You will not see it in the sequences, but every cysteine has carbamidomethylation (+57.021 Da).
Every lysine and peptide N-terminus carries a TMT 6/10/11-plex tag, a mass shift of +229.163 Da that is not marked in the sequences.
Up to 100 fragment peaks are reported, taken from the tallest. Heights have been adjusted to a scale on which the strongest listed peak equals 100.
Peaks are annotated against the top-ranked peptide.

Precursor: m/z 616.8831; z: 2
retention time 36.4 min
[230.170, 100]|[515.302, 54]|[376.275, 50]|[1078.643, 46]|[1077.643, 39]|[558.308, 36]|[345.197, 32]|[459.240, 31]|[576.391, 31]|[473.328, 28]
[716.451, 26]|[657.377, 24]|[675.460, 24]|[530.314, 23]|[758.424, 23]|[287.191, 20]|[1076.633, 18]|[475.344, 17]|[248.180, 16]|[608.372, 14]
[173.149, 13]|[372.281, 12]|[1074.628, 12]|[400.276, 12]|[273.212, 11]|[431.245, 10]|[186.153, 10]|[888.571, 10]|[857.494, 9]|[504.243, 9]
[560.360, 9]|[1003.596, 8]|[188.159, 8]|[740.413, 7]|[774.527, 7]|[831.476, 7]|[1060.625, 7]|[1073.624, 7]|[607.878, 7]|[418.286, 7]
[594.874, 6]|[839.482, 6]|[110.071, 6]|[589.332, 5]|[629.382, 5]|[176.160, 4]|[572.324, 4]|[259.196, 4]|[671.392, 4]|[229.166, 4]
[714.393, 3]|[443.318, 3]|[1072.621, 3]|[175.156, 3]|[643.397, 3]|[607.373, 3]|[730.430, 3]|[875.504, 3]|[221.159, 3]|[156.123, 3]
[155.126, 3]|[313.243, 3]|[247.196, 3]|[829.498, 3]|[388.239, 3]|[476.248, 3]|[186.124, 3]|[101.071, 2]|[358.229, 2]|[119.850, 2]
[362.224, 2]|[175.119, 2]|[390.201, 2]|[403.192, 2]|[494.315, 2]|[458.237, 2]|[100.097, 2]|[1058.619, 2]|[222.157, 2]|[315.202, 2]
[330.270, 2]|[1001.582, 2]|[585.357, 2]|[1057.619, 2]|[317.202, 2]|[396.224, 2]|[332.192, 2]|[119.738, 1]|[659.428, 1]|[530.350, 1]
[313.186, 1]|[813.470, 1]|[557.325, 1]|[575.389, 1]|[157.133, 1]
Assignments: intact tag = 230.17, internal NVV = 313.19, a1 = 317.20, b1 = 345.20, y1 = 376.28, a2 = 431.25, b2 = 459.24, y2 = 475.34, a3 = 530.31, b3 = 558.31, y3 = 576.39, parent-H2O++ = 607.88, parent-NH3++ = 608.37, a4 = 629.38, b4 = 657.38, y4 = 675.46, a5 = 730.43, b5-H2O = 740.41, b5 = 758.42, y5 = 774.53, a6 = 829.50, b6-H2O = 839.48, b6 = 857.49, y6 = 888.57
Likeliest peptide: DNVVTVK (almost certain)
Chemical formula: C49[13C]8H99N11[15N]2O16
Cleavages seen: 6 of 6
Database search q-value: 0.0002
Observed mass: 1231.752 Da

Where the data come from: The proteins underwent trypsin digestion. Setup: Q Exactive, HCD.